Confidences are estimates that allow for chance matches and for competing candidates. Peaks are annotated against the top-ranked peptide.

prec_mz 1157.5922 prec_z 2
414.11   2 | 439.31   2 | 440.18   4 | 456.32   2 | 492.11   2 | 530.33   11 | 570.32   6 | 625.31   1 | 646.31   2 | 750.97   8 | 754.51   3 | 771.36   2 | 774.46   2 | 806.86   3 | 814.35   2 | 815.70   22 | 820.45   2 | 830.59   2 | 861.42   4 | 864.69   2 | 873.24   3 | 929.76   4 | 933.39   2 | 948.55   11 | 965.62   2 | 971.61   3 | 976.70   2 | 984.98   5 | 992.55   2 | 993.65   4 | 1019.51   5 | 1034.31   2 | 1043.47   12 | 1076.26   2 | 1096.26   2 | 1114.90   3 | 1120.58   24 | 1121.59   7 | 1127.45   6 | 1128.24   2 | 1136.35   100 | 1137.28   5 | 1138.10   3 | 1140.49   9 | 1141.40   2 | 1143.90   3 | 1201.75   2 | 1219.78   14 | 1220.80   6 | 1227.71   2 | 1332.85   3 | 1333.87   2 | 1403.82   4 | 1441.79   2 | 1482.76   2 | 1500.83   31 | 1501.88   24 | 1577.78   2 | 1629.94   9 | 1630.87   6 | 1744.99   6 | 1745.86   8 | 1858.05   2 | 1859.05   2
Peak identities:
y5+	530.33
y7+	774.46
y8+	861.42
y9+	948.55
y10+	1019.51
y11+	1120.58
y12+	1219.78
y13+	1332.85
y14+	1403.82
y15+	1500.83
y15++	750.97
y16+	1629.94
y16++	815.70
y17+	1744.99
y19++	993.65
y20++	1043.47
b4+	570.32
b6+	814.35
y12-H2O+	1201.75
b3-NH3+	440.18
y11+ isotope	1121.59
y12+ isotope	1220.80
y13+ isotope	1333.87
y15+ isotope	1501.88
y16+ isotope	1630.87
y17+ isotope	1745.86
Best candidate: (carb)-WVQIDEPALVTASSEDVRGAK
Confidence in the match: probable, 85%
Other contenders: another sequence or form (unlikely, 15%)
Modifications: carbamylation on the N-terminus; Precursor error: +4.2 ppm; Share of listed intensity explained: 55%; From protein: 5-methyltetrahydropteroyltriglutamate--homocysteine methyltransferase (metE, P80877); Location: 200-220; Organism: Bacillus subtilis; Order not fixed by the main ion series: Q3-I4, E15-D16, V17-K21

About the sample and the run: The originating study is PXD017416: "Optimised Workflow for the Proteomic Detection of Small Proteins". The material is from Bacillus subtilis subsp. subtilis str. 168. Protein cleavage by trypsin. Peptide fragmentation: CID. MS2 resolution: low (0.5 m/z tolerance).